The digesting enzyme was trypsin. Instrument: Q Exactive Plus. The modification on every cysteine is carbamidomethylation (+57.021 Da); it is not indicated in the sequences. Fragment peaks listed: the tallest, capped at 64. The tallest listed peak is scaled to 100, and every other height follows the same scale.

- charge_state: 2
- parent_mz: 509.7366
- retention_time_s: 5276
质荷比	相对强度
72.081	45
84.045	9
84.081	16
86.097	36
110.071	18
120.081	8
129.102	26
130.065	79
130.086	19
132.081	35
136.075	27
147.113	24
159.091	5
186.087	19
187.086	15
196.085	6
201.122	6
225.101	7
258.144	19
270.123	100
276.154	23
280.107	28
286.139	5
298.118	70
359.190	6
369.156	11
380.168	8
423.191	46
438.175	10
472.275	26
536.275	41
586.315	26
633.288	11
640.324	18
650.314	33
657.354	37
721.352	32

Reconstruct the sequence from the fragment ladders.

With a charge of 2+, the precursor at m/z 509.7366 amounts to 1017.459 Da as a neutral molecule.

y series read C-terminus first; origin at water plus a proton (19.018):
y1 147.113: +128.095 = K
y2 276.154: +129.041 = E
y3 423.191: +147.037 = M(+15.99)
y4 536.275: +113.084 = L/I
y5 650.314: +114.039 = N
y6 721.352: +71.038 = A
What remains between the final y ion and the whole peptide (MH+)? 297.11 = residues not identified by this step

Starting from a proton (1.007), the b series reads from the N-terminus:
b 298.118: +297.111 = residues not identified by this step
b 369.156: +71.038 = A

Together the steps give [297.111 Da]ANLM[+15.9949]EK, with each open stretch written as its mass. Each L may be isoleucine.

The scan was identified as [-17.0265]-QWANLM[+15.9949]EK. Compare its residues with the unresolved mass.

- [-17.0265]-QW: calculated 297.111, observed 297.111
The peptide's calculated mass is 1017.459 Da.

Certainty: 99%
Assigned peaks: 147.11 is y1+ +K; 276.15 is y2+ +E; 423.19 is y3+ +M[+15.9949]; 536.28 is y4+ +L; 650.31 is y5+ +N; 721.35 is y6+ +A; 298.12 is b2+ +[-17.0265]-QW; 369.16 is b3+ +A; 129.10 is y1-H2O+; 130.09 is y1-NH3+; 258.14 is y2-H2O+; 359.19 is y3-CH4SO+; 472.28 is y4-CH4SO+; 586.32 is y5-CH4SO+; 633.29 is y5-NH3+; 657.35 is y6-CH4SO+; 280.11 is b2-H2O+; 84.05 is a1+; 270.12 is a2+; 186.09 is int(AN); 84.08 is Imm-K-NH3; 86.10 is Imm-L/I; 159.09 is Imm-W